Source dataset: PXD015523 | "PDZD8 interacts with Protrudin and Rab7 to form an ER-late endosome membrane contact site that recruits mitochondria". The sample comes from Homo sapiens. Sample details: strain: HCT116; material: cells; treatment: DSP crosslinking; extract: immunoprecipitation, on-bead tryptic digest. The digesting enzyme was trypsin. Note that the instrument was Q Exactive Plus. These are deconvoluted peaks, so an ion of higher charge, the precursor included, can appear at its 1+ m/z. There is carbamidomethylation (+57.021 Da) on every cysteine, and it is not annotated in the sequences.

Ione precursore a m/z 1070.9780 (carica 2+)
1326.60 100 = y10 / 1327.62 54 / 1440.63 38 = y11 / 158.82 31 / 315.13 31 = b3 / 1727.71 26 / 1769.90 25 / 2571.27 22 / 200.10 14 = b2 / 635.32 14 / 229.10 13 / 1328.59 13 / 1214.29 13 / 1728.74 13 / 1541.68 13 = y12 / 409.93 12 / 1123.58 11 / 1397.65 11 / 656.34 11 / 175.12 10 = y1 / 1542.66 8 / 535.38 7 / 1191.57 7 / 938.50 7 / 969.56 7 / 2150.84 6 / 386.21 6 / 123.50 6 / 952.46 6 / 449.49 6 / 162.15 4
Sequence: AQDVDATNPNYEIMCMIR
Est. probability: 90%
Next best: -
Modifications: only the fixed ones | Elemental formula: C88H141N25O31S3 | Precursor error: +1.3 ppm | Backbone bonds with an ion: 6 of 17 | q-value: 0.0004 | Protein: Kinesin-like protein KIF2A (KIF2A, O00139) | Protein positions: 185-202 | Observed mass: 2139.941 Da | Order not fixed by the main ion series: A1-Q2, V4-A6, P9-I17